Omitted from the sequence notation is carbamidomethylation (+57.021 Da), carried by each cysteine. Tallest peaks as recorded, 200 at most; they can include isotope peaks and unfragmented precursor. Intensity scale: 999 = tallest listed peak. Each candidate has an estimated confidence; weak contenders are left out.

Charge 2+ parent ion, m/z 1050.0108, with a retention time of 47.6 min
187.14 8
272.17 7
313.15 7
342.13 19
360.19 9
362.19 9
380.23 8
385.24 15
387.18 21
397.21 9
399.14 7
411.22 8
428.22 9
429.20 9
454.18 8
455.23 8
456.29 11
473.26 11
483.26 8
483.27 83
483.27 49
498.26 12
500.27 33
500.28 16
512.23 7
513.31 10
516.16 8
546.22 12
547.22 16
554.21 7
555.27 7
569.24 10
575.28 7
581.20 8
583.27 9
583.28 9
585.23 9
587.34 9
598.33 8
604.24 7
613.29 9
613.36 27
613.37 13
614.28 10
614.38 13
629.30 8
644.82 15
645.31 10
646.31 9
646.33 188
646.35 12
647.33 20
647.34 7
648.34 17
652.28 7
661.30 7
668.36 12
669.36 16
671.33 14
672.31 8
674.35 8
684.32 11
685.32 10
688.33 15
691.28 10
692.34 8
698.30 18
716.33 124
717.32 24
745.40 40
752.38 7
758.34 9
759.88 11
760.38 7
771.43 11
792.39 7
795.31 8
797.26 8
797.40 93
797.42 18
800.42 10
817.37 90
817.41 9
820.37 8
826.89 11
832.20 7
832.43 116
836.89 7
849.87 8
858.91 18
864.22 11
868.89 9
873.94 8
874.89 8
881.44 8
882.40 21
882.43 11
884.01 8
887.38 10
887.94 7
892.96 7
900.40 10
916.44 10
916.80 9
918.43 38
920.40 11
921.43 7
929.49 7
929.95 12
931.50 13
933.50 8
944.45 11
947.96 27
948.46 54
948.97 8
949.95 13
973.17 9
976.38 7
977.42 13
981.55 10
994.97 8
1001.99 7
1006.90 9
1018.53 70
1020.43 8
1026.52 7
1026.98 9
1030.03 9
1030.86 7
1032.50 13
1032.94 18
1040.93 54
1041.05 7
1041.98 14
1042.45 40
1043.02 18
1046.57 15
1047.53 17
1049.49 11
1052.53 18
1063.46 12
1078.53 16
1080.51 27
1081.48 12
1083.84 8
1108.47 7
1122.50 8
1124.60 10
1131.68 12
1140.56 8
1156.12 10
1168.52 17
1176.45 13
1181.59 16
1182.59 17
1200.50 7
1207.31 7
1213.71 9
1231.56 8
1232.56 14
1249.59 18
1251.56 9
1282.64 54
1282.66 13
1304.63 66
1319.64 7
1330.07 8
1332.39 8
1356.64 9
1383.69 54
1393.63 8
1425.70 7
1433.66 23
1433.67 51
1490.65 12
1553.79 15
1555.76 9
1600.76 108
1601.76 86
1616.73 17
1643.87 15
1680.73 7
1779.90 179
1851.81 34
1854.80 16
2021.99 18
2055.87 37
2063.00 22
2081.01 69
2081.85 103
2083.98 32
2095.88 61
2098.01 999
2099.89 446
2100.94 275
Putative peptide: GFDPEGLTTYSVSVYPNPR, firm
Modified residues: none; Formula: C95H139N23O31; Calculated monoisotopic mass: 2098.0007 Da; Cleavages seen: 13 of 18; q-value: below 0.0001; Order not shown by the fragments: G1-F2, P4-E5, G6-L7, P16-N17, P18-R19
Explained peaks:
272.17 → y2
483.27 → y4
646.33 → y5
745.40 → y6
832.43 → y7
931.50 → y8
1018.53 → y9
1181.59 → y10
1282.64 → y11
1383.69 → y12
692.34 → y12 2+
1553.79 → y14
1779.90 → y16
947.96 → y17 2+
546.22 → b5
716.33 → b7
817.37 → b8
918.43 → b9
1081.48 → b10
1168.52 → b11
1616.73 → b15
629.30 → y5-NH3
881.44 → y16-H2O 2+
585.23 → b6-H2O
698.30 → b7-H2O
900.40 → b9-H2O
1063.46 → b10-H2O
1249.59 → b12-H2O
688.33 → a7
360.19 → int VYP
397.21 → int PEGL
498.26 → int PEGLT
647.33 → y5 iso1
648.34 → y5 iso2
948.46 → y17 2+ iso1
948.97 → y17 2+ iso2

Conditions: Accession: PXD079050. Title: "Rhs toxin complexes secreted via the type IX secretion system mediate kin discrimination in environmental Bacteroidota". Source species: Chryseobacterium nematophagum. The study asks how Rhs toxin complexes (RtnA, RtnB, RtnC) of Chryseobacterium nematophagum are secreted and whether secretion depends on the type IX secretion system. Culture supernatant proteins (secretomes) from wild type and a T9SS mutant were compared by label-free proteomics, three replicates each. Recorded for this sample: material: culture supernatant (secreted proteins); time: overnight culture; extract: TCA precipitation. Proteolysis: trypsin. MS used: timsTOF HT.